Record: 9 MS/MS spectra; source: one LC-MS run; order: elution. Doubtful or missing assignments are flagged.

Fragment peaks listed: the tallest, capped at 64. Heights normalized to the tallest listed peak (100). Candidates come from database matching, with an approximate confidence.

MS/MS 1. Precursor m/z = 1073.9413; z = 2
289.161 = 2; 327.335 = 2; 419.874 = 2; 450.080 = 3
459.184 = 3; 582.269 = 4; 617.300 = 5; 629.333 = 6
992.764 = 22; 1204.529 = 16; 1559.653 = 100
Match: TANGDEPSGDAAEGEEGAAEGGR (prob. 60%)
Peak labels: y3 +GGR at 289.161, y7 at 617.300, y17 at 1559.653, b5 at 459.184

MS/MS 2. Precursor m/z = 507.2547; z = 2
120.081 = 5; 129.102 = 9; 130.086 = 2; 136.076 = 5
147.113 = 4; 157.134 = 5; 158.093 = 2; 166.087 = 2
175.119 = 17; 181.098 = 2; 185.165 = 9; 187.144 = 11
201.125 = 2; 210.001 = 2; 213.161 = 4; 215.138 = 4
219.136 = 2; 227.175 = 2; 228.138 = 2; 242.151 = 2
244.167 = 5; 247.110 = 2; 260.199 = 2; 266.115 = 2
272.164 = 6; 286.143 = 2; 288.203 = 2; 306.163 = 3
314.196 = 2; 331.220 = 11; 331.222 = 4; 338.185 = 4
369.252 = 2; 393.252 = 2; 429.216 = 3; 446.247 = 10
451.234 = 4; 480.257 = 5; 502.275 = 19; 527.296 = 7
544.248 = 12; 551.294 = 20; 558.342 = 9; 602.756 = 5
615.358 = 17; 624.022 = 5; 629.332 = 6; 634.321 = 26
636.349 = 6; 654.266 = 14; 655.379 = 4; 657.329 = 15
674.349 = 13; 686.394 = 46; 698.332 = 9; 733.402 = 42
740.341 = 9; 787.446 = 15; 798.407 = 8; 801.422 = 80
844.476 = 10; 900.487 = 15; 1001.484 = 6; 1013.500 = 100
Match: [-17.0265]-QDLLDDRR (prob. 90%)
Cleavages seen: 4 of 7 | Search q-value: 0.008 | Protein's organism: Chlamydomonas reinhardtii
Peak labels: y1 +R at 175.119, y2 +R at 331.220, y3 +D at 446.247, y6 +LLD at 787.446, y1-NH3 at 158.093, y2-NH3 at 314.196, y4-NH3 at 544.248, y5-NH3 at 657.329, precursor at 1013.500
Looks chimeric with: LVDALGGVNR, 2+, precursor 507.29. Ions: b2 at 213.161, y5 at 502.275, y6 at 615.358, y7 at 686.394, y8 at 801.422, y9 at 900.487

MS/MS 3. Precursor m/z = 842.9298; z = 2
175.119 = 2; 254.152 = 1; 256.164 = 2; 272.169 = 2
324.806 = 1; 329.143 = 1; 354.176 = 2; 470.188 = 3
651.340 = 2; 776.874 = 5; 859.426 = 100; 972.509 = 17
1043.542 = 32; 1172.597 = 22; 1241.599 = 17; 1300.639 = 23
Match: AALEGAEALPGSASEGVR (prob. 90%)
Cleavages seen: 7 of 17 | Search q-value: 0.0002 | Protein's organism: Chlamydomonas reinhardtii
Peak labels: y1 +R at 175.119, y9 at 859.426, y10 +L at 972.509, y11 +A at 1043.542, y12 +E at 1172.597, y14 +GA at 1300.639, b3 +AAL at 256.164, int GAEA at 329.143

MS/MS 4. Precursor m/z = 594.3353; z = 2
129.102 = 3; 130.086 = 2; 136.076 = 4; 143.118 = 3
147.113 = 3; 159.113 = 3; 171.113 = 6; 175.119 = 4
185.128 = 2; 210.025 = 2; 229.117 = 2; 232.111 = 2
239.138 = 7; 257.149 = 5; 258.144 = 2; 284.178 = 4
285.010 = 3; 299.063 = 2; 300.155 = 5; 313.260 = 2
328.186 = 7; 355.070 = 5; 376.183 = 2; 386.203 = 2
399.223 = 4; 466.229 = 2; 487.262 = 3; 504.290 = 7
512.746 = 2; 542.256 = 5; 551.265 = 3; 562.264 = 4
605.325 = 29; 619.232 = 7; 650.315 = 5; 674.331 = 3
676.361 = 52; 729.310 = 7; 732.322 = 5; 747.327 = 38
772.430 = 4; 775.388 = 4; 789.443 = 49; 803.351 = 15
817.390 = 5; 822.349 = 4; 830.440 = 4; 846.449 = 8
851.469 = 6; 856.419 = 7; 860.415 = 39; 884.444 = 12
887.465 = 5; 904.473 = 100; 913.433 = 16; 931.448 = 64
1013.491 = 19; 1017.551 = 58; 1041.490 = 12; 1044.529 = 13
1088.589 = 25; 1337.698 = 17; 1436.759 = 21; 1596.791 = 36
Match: VALDLATTVER (prob. 99%)
Cleavages seen: 7 of 10 | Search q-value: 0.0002 | Protein's organism: Chlamydomonas reinhardtii
Peak labels: y1 +R at 175.119, y5 at 605.325, y6 +A at 676.361, y7 +L at 789.443, y8 +D at 904.473, y9 +L at 1017.551, y10 +A at 1088.589, b2 +VA at 171.113, b4 +LD at 399.223, y3-NH3 at 386.203, a2 at 143.118, int AL at 185.128, int LD at 229.117, int ALD at 300.155

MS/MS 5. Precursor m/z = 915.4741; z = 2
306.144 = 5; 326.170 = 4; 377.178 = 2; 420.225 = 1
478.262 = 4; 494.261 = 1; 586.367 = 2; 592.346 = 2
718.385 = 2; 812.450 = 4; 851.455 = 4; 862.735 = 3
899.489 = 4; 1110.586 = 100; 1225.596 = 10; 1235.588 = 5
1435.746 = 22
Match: EPPAPLDPNSPEQVALR (prob. 90%)
Cleavages seen: 6 of 16 | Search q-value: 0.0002 | Protein's organism: Chlamydomonas reinhardtii
Peak labels: y5 at 586.367, y7 +PE at 812.450, y8 +S at 899.489, y10 +PN at 1110.586, y11 +D at 1225.596, y13 +PL at 1435.746, y13++ at 718.385, b3-H2O at 306.144, b4-H2O at 377.178, int PLD at 326.170, int PAPLD at 494.261

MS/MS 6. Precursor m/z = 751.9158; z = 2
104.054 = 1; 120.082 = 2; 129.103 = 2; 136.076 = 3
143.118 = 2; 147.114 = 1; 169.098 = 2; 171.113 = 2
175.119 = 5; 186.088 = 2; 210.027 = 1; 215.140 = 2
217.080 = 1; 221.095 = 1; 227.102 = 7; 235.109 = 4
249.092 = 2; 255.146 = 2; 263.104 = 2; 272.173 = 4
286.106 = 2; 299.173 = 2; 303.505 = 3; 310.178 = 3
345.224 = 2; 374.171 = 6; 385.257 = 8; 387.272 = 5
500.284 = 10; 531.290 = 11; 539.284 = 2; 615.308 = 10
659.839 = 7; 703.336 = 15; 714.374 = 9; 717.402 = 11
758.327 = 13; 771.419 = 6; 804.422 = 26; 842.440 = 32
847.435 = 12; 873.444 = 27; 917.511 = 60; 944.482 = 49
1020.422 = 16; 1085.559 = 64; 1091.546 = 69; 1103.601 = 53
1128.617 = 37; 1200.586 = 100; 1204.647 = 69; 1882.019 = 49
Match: GGAITSVISQSDIVR (prob. 99%)
Cleavages seen: 8 of 14 | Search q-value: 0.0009 | Protein's organism: Chlamydomonas reinhardtii
Peak labels: y1 +R at 175.119, y3 +IV at 387.272, y6 +QSD at 717.402, y7 +S at 804.422, y8 +I at 917.511, y10 +SV at 1103.601, y11 +T at 1204.647, b3 +GGA at 186.088, b4 +I at 299.173, y9-NH3++ at 500.284
Looks chimeric with: GLMDGSVQVDDIPR, 2+, precursor 751.37. Ions: b2 at 171.113, y2 at 272.173, y3 at 385.257, y5 at 615.308, y7 at 842.440, y10 at 1085.559, y11 at 1200.586

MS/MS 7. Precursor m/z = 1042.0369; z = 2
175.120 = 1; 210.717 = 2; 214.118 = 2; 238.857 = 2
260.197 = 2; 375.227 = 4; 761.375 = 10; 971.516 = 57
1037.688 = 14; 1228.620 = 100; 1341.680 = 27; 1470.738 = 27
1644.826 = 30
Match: AAAINTAELGEAPLTGGELER (prob. 90%)
Cleavages seen: 7 of 20 | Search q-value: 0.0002 | Protein's organism: Chlamydomonas reinhardtii
Peak labels: y1 +R at 175.120, y7 at 761.375, y9 +PL at 971.516, y12 +GEA at 1228.620, y13 +L at 1341.680, y14 +E at 1470.738, b3 +AAA at 214.118

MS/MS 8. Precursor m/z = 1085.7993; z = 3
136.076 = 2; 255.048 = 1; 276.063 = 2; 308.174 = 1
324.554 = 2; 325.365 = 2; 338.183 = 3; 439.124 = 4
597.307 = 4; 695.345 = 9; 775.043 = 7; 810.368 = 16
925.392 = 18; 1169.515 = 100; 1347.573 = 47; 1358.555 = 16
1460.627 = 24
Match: ALASHIC[+57.0215]VDC[+57.0215]GYIYC[+57.0215]DSTPFDDTAANYR (prob. 60%)
Peak labels: y2 +YR at 338.183, y6 at 695.345, y7 +D at 810.368, y8 +D at 925.392, y10 +PF at 1169.515, b12 at 1347.573, int DC[+57.0215] at 276.063, int YC[+57.0215]D at 439.124, immonium Y at 136.076

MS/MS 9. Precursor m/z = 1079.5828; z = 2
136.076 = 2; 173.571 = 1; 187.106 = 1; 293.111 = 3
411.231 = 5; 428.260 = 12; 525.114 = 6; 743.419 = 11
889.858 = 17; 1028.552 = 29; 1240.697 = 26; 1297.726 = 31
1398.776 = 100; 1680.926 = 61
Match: SVYEPLATGLVAVDAMIPVGR (prob. 90%)
Cleavages seen: 7 of 20 | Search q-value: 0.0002 | Protein's organism: Chlamydomonas reinhardtii
Peak labels: y4 at 428.260, y7 +AMI at 743.419, y10 +AVD at 1028.552, y12 +LV at 1240.697, y13 +G at 1297.726, y14 +T at 1398.776, b2 +SV at 187.106, y4-NH3 at 411.231, int YE at 293.111, immonium Y at 136.076

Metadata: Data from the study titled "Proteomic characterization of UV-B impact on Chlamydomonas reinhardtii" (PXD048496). The sample under study is from Chlamydomonas reinhardtii. Conditions of this sample: material: cells, membrane-enriched pellet; treatment: UV-B; time: 16 h; medium: High Salt Medium. Protease: trypsin. Spectrometer: Q Exactive HF.